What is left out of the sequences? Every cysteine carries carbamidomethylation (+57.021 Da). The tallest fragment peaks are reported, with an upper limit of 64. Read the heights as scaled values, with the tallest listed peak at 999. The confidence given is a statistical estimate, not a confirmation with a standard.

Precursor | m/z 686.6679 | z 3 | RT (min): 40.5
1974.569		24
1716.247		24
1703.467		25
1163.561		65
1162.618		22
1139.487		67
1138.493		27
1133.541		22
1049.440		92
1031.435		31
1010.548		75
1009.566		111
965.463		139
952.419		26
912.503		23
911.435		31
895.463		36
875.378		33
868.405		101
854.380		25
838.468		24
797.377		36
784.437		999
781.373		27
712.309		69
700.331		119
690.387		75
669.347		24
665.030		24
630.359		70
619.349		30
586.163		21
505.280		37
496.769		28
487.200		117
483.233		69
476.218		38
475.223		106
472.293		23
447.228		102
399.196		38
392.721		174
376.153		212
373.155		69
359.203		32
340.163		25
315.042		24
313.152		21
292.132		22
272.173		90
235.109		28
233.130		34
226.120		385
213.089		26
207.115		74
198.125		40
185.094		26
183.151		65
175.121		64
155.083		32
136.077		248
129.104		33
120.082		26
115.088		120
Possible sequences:
1. NPQM(+15.99)PQYSSPQPGSALSPR, 99%
Modifications: oxidation on M4 | Precursor error: +8.9 ppm | Intensity explained: 57% | Cleavages seen: 12 of 18 | Species: Homo sapiens | Order not shown by the fragments: N1-Q3, P5-Q6, P12-G13, S14-A15
Matched peaks: 175.121 -> y1 | 272.173 -> y2 | 359.203 -> y3 | 472.293 -> y4 | 630.359 -> y6 | 784.437 -> y8 | 392.721 -> y8 2+ | 912.503 -> y9 | 505.280 -> y10 2+ | 340.163 -> b3 | 487.200 -> b4 | 712.309 -> b6 | 875.378 -> b7 | 1049.440 -> b9 | 895.463 -> y9-NH3 | 496.769 -> y10-NH3 2+ | 1031.435 -> b9-H2O | 155.083 -> internal PG | 185.094 -> internal SP | 198.125 -> internal PQ-CO | 226.120 -> internal PQ | 292.132 -> internal QY | 313.152 -> internal SPQ | 373.155 -> internal PQM(+15.99) | 476.218 -> internal PQYS | 136.077 -> imm Y

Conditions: Biological source: Homo sapiens. The proteins had been digested by trypsin. Spectra were acquired by HCD fragmentation.